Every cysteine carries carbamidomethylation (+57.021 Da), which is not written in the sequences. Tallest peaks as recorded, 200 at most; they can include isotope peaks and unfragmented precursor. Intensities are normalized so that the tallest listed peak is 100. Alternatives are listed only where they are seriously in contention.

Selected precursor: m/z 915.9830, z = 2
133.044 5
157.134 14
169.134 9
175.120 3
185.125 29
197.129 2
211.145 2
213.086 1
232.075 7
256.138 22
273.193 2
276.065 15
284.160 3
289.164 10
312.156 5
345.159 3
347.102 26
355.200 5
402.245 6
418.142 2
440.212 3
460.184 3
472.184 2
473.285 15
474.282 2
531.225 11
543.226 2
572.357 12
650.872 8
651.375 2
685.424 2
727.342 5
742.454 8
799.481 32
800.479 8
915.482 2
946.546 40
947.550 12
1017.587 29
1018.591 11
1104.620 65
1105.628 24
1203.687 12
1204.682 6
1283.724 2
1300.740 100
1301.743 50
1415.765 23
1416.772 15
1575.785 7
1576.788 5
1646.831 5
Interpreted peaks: 175.120 y1 +R, 289.164 y2 +N, 402.245 y3 +L, 473.285 y4 +A, 572.357 y5 +V, 742.454 y7 +GI, 799.481 y8 +G, 946.546 y9 +F, 1017.587 y10 +A, 1104.620 y11 +S, 1203.687 y12 +V, 1300.740 y13 +P, 650.872 y13++, 1415.765 y14 +D, 1575.785 y15 +C, 1646.831 y16 +A, 185.125 b2 +AL, 531.225 b5 +ACD, 727.342 b7 +PV, 1283.724 y13-NH3, 157.134 a2, 169.134 int(PV-CO), 197.129 int(PV), 213.086 int(DP), 232.075 int(AC), 276.065 int(CD), 284.160 int(PVS), 312.156 int(DPV), 345.159 int(LAC), 347.102 int(ACD), 355.200 int(PVSA), 460.184 int(LACD), 472.184 int(CDPV), 133.044 imm C(cam), 651.375 y13++ M+1, 800.479 y8 M+1, 947.550 y9 M+1, 1018.591 y10 M+1, 1105.628 y11 M+1, 1204.682 y12 M+1, 1301.743 y13 M+1, 1416.772 y14 M+1, 1576.788 y15 M+1
Possible sequences:
1) ALACDPVSAFGGIVALNR (prob. 0.99)
Bond coverage: 15 of 17
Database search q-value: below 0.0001
Protein match: Bifunctional purine biosynthesis protein PurH (purH, Q57B71)
Position in protein: 309-326
Taxon: Brucella abortus

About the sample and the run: The sample is from Brucella abortus. Proteolytic enzyme: trypsin. MS/MS acquired on Q Exactive.